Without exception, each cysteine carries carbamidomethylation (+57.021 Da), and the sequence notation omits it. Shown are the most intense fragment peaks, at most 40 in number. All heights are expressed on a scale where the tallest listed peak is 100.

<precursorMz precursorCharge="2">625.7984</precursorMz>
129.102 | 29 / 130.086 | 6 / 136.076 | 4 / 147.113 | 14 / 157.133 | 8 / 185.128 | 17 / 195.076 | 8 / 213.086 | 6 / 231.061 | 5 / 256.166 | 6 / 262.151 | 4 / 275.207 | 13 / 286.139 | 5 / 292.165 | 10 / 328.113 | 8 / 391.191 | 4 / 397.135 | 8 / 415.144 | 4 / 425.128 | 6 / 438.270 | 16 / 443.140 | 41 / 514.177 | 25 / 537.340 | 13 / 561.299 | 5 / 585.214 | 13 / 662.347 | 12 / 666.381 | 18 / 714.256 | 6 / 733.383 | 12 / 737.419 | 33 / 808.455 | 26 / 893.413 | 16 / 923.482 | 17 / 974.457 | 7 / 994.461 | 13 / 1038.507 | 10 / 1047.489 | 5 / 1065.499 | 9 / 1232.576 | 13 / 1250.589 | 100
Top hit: [Gln->pyro-Glu]-QTDDAAEVYKK
Estimated confidence: 0.99
Theoretical neutral mass: 1249.5826 Da
Precursor error: -0.3 ppm
Share of listed intensity explained: 75%
From protein: Protein ELC-like (ELCL, Q9FFY6)
Location: 184-194
Organism: Arabidopsis thaliana
Neutral mass: 1249.582 Da
Peaks accounted for:
129.102 | 29 y1-H2O+ / 130.086 | 6 y1-NH3+ / 136.076 | 4 Y immonium / 147.113 | 14 y1+ / 157.133 | 8 none / 185.128 | 17 none / 195.076 | 8 b2-H2O+ / 213.086 | 6 b2+ / 231.061 | 5 internal-DD / 256.166 | 6 none / 262.151 | 4 none / 275.207 | 13 y2+ / 286.139 | 5 none / 292.165 | 10 internal-YK / 328.113 | 8 b3+ / 391.191 | 4 none / 397.135 | 8 none / 415.144 | 4 a4+ / 425.128 | 6 b4-H2O+ / 438.270 | 16 y3+ / 443.140 | 41 b4+ / 514.177 | 25 b5+ / 537.340 | 13 y4+ / 561.299 | 5 none / 585.214 | 13 b6+ / 662.347 | 12 none / 666.381 | 18 y5+ / 714.256 | 6 b7+ / 733.383 | 12 none / 737.419 | 33 y6+ / 808.455 | 26 y7+ / 893.413 | 16 none / 923.482 | 17 y8+ / 974.457 | 7 none / 994.461 | 13 none / 1038.507 | 10 y9+ / 1047.489 | 5 none / 1065.499 | 9 none / 1232.576 | 13 none / 1250.589 | 100 precursor+

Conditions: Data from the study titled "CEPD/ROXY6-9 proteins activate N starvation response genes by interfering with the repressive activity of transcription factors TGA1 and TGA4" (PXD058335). The analysed material came from Arabidopsis thaliana. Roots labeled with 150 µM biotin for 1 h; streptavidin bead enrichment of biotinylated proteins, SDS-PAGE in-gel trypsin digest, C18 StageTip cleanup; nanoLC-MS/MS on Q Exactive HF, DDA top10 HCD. The sample: strain: Col-0; material: root; treatment: biotin 150 µM, 1 h; extract: streptavidin pull-down of biotinylated proteins. Protease: trypsin. These spectra were measured on Q Exactive HF. The peak lists were processed by MaxQuant, which moves fragments of known charge to their 1+ m/z.